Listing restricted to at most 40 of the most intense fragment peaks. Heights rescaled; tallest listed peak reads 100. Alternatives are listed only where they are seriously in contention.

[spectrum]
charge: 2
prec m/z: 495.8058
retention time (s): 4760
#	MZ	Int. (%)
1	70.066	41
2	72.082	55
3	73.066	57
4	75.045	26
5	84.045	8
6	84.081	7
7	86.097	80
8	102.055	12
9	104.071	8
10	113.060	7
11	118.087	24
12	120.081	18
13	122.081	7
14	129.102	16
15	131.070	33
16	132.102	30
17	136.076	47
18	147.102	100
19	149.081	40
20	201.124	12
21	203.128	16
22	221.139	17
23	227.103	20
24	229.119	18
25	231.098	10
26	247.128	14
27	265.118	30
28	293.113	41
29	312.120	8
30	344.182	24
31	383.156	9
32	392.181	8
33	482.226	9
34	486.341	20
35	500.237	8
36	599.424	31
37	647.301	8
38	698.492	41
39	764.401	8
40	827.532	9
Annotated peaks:
118.087 y1
486.341 y4
599.424 y5
698.492 y6
827.532 y7
293.113 b2
392.181 b3
265.118 a2
72.082 V immonium
84.045 E-H2O immonium
86.097 L/I immonium
102.055 E immonium
136.076 Y immonium
Assignment: YEVIIVRV
Posterior probability: 90%
Modified residues: none
Molecular formula: C47H79N11O12
Precursor mass error: +6.1 ppm
Explained intensity: 42%
Bond coverage: 5 of 7
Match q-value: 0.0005
Residues the ladder does not order: I5-R7

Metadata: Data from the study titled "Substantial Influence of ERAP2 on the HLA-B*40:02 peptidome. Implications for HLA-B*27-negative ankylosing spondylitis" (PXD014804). Sample: Homo sapiens. Recorded for this sample: strain: HMy2.C1R transfected with HLA-B*40:02; material: B lymphoblastoid cells; extract: HLA class I-bound peptides (W6/32 immunoaffinity, acid elution). These peptides were analyzed without prior protease digestion. The spectra come from Q Exactive, and fragmentation was by HCD.